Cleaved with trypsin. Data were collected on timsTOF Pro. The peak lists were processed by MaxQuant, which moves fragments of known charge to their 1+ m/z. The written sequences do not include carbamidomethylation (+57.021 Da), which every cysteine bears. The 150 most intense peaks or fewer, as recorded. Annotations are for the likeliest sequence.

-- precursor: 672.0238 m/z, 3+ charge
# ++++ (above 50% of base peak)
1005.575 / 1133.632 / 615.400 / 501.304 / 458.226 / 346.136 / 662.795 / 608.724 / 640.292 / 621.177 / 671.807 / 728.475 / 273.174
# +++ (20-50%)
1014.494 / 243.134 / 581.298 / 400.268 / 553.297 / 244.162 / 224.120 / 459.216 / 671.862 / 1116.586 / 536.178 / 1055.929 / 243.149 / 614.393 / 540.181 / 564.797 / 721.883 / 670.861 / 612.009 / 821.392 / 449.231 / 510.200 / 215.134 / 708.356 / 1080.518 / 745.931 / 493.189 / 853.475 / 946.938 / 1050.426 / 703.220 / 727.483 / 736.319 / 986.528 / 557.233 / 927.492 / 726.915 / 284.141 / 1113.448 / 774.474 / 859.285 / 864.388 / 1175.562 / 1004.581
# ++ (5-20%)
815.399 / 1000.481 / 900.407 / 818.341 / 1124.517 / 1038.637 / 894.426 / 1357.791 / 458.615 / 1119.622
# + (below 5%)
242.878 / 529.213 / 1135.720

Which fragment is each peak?
244.162 (y2 +PK), 400.268 (y3 +R), 501.304 (y4 +T), 614.393 (y5 +L), 727.483 (y6 +I), 1005.575 (y8 +DY), 1133.632 (y9 +Q), 640.292 (b5), 1124.517 (b9), 1116.586 (y9-NH3)

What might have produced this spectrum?
YFSEIQIQDYILTRPK (confidence 99%)

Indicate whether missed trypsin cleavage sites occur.
There are none.

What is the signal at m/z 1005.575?
The m/z 1005.575 peak is y8, meaning the last 8 residues (DYILTRPK), charge 1+.

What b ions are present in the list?
b5 and b9.